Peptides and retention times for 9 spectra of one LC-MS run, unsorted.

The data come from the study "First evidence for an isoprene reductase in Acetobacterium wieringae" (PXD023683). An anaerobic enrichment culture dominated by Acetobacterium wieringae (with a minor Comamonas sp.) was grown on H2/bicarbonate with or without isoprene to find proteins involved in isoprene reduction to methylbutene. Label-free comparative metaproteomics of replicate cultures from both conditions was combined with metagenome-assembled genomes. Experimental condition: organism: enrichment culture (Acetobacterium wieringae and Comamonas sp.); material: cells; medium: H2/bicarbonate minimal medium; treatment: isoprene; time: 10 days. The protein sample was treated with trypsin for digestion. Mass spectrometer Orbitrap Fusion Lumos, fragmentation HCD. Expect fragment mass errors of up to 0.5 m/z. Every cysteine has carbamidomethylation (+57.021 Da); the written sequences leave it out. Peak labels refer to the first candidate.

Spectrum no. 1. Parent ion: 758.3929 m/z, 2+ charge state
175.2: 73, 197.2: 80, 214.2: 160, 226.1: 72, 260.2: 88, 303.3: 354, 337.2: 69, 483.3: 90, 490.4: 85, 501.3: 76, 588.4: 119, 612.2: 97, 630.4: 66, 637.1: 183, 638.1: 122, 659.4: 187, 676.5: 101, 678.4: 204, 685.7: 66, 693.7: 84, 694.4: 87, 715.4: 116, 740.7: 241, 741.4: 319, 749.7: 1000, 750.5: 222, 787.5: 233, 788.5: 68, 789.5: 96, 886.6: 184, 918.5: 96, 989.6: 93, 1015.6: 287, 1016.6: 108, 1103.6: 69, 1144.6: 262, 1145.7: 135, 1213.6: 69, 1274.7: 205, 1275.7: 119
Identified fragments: 175.2 = y1 | 226.1 = b2-18 | 303.3 = y2 | 483.3 = b4-18 | 501.3 = b4 | 588.4 = y5 | 612.2 = b5-18 | 630.4 = b5 | 637.1 = y11^2+ | 659.4 = y6 | 749.7 = prec-18^2+ | 787.5 = y7 | 788.5 = y7 iso1 | 886.6 = y8 | 1015.6 = y9 | 1016.6 = y9 iso1 | 1144.6 = y10 | 1145.7 = y10 iso1 | 1213.6 = b11
Leading candidate: ENKEEVQAGLDKR 99%
Elution time: 22.5 minutes

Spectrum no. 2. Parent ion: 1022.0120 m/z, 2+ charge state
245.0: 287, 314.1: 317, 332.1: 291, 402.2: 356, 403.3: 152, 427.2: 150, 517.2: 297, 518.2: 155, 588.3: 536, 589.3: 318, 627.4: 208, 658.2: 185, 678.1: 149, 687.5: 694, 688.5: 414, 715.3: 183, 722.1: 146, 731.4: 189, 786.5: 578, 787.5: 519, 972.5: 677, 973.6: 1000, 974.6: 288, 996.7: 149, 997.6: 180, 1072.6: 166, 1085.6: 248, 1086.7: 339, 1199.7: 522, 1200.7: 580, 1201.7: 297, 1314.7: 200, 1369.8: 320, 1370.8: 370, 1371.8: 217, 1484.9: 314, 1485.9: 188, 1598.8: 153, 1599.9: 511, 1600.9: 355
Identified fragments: 245.0 = b2 | 314.1 = b3-18 | 332.1 = b3 | 402.2 = y3 | 427.2 = b4-18 | 517.2 = y4 | 588.3 = y5 | 687.5 = y6 | 731.4 = b7 | 786.5 = y7 | 972.5 = y8 | 1085.6 = y9 | 1199.7 = y10 | 1369.8 = y12 | 1598.8 = y14
Leading candidate: DESIDNGLNLWVVADNIR 99%
Elution time: 43.3 minutes

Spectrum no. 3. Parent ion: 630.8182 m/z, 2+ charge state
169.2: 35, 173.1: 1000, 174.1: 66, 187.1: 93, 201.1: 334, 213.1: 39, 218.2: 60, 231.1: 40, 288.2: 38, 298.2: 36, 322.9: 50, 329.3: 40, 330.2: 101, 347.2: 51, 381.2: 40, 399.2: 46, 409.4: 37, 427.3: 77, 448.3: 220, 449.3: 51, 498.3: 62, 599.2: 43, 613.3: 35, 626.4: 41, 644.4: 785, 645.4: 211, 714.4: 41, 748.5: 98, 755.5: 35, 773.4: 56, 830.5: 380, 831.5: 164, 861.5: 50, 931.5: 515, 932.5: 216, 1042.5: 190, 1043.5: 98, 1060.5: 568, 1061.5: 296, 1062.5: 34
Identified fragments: 173.1 = a2 | 201.1 = b2 | 218.2 = y2 | 322.9 = y6^2+ | 329.3 = y3-18 | 330.2 = b3 | 347.2 = y3 | 448.3 = y4 | 449.3 = y4 iso1 | 599.2 = b6-18 | 626.4 = y6-18 | 644.4 = y6 | 645.4 = y6 iso1 | 714.4 = b7 | 755.5 = y7-18 | 773.4 = y7 | 830.5 = y8 | 831.5 = y8 iso1 | 931.5 = y9 | 932.5 = y9 iso1 | 1042.5 = y10-18 | 1060.5 = y10 | 1061.5 = y10 iso1
Leading candidate: SIETGEPVTEAK 99%
Elution time: 25.5 minutes

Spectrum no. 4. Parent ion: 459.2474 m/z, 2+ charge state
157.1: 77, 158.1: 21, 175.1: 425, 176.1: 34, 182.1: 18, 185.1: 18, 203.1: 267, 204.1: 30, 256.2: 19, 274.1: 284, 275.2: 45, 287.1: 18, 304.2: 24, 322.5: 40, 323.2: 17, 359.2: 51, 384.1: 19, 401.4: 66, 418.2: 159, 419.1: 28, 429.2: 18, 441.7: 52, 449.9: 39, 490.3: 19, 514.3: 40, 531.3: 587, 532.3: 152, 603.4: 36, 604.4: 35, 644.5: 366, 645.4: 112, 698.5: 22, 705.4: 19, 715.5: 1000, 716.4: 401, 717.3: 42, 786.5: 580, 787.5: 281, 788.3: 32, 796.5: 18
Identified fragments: 157.1 = y1-18 | 175.1 = a2 or y1 | 185.1 = b2-18 | 203.1 = b2 | 256.2 = b3-18 | 274.1 = b3 | 304.2 = y2 | 359.2 = a4 | 418.2 = y3 | 419.1 = y3 iso1 | 514.3 = y4-17 | 531.3 = y4 | 532.3 = y4 iso1 | 644.5 = y5 | 645.4 = y5 iso1 | 698.5 = y6-17 | 715.5 = y6 | 716.4 = y6 iso1 | 786.5 = y7 | 787.5 = y7 iso1
Leading candidate: MAAIINER 99%
Elution time: 28.1 minutes

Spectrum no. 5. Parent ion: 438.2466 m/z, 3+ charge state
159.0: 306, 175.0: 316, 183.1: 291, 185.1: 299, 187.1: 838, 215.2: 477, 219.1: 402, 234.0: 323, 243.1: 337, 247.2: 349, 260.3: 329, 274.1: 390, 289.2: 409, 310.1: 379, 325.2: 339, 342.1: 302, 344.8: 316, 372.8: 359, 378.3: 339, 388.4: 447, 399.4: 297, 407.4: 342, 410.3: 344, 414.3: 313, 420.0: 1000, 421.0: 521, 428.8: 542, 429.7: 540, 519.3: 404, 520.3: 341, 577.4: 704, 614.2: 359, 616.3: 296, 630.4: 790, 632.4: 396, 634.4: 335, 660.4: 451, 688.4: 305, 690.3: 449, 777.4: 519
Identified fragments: 215.2 = a2 | 243.1 = b2 | 260.3 = y2 | 289.2 = y5^2+ | 414.3 = y7^2+ | 577.4 = y5
Leading candidate: LEENIHGFILK 95%
Elution time: 33.0 minutes

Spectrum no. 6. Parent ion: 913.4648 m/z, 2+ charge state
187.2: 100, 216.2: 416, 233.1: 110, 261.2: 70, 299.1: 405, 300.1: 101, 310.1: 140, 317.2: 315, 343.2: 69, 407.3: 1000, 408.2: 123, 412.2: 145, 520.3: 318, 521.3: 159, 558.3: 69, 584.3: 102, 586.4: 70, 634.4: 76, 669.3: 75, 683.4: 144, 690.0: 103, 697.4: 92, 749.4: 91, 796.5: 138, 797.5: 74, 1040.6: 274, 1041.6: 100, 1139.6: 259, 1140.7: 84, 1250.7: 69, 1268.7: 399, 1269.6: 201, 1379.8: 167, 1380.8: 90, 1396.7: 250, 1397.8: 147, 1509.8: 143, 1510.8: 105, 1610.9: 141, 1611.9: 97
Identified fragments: 216.2 = b2 | 299.1 = b3-18 | 310.1 = y2 | 317.2 = b3 | 407.3 = y3 | 408.2 = y3 iso1 | 412.2 = b4-18 | 520.3 = y4 | 558.3 = b5 | 669.3 = b6-18 | 683.4 = y5 | 690.0 = y11-18^2+ | 796.5 = y6 | 797.5 = y6 iso1 | 1040.6 = y8 | 1041.6 = y8 iso1 | 1139.6 = y9 | 1140.7 = y9 iso1 | 1250.7 = y10-18 | 1268.7 = y10 | 1269.6 = y10 iso1 | 1379.8 = y11-17 | 1380.8 = y11-17 iso1 | 1396.7 = y11 | 1397.8 = y11 iso1 | 1509.8 = y12 | 1510.8 = y12 iso1 | 1610.9 = y13 | 1611.9 = y13 iso1
Leading candidate: SQTLQEVEDLYLPYK 99%
Elution time: 38.4 minutes

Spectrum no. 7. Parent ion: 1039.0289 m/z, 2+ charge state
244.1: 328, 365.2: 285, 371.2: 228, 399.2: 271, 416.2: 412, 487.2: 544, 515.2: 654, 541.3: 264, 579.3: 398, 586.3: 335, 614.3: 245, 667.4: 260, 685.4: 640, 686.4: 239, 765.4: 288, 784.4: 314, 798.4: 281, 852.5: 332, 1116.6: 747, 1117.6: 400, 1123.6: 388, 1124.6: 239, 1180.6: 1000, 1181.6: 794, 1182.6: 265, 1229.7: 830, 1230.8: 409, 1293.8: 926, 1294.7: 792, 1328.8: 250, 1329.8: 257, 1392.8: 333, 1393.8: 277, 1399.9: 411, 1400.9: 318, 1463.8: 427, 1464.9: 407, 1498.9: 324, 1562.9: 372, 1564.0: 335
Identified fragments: 244.1 = b2 | 365.2 = y3 | 399.2 = b4-17 | 416.2 = b4 | 487.2 = a5 | 515.2 = b5 | 579.3 = y5 | 586.3 = a6 | 614.3 = b6 | 667.4 = b7-18 | 685.4 = b7 | 686.4 = b7 iso1 | 765.4 = y7 | 784.4 = b8 | 852.5 = y8 | 1123.6 = y11 | 1124.6 = y11 iso1 | 1180.6 = y12 | 1181.6 = y12 iso1 | 1293.8 = y13 | 1294.7 = y13 iso1 | 1392.8 = y14 | 1393.8 = y14 iso1 | 1463.8 = y15 | 1464.9 = y15 iso1 | 1498.9 = b16 | 1562.9 = y16 | 1564.0 = y16 iso1
Leading candidate: DQDGVVAVIGGTLSGETLAM(ox)K 99%
Elution time: 39.7 minutes

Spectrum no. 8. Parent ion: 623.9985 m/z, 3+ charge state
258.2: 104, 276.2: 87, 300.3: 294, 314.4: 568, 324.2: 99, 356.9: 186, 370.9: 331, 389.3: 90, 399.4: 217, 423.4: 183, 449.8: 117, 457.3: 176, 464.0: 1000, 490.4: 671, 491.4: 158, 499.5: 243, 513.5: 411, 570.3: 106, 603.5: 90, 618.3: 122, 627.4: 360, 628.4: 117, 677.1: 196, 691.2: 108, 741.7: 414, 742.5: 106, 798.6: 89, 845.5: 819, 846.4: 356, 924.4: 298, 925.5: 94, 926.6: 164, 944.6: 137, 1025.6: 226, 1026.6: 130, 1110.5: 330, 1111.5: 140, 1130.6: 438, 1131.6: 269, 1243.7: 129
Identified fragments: 258.2 = y2-18 | 276.2 = y2 | 314.4 = b5^2+ | 324.2 = y5^2+ | 370.9 = b6^2+ | 389.3 = y3 | 399.4 = b7^2+ | 423.4 = y7^2+ | 464.0 = b8^2+ | 490.4 = b4 | 491.4 = b4 iso1 | 513.5 = b9^2+ | 603.5 = b11-18^2+ | 618.3 = prec-18^3+ | 627.4 = b5 | 628.4 = b5 iso1 | 677.1 = b12^2+ | 691.2 = y12^2+ | 741.7 = b13^2+ | 845.5 = y7 | 846.4 = y7 iso1 | 926.6 = b8 | 944.6 = y8 | 1025.6 = b9 | 1026.6 = b9 iso1 | 1130.6 = y10 | 1131.6 = y10 iso1 | 1243.7 = y11
Leading candidate: RPVHHLGEVPTEELEK 99%
Elution time: 26.4 minutes

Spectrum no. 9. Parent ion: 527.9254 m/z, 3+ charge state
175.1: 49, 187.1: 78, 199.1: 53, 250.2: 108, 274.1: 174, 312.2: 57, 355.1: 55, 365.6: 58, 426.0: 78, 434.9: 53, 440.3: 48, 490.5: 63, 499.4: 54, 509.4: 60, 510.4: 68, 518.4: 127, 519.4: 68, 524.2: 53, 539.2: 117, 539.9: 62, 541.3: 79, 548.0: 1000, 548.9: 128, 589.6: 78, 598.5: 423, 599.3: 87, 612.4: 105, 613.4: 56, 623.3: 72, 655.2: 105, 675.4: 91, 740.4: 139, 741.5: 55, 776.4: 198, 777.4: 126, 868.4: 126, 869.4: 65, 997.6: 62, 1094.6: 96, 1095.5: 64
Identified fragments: 175.1 = y1 | 274.1 = b3 | 312.2 = y2 | 434.9 = y7^2+ | 440.3 = y3 | 499.4 = y8^2+ | 524.2 = y4-17 | 541.3 = y4 | 548.0 = y9^2+ | 598.5 = y10^2+ | 612.4 = y5 | 613.4 = y5 iso1 | 655.2 = y11^2+ | 740.4 = y6 | 741.5 = y6 iso1 | 868.4 = y7 | 869.4 = y7 iso1 | 997.6 = y8 | 1094.6 = y9 | 1095.5 = y9 iso1
Leading candidate: SGELTPEQQATQHR 99%
Elution time: 23.7 minutes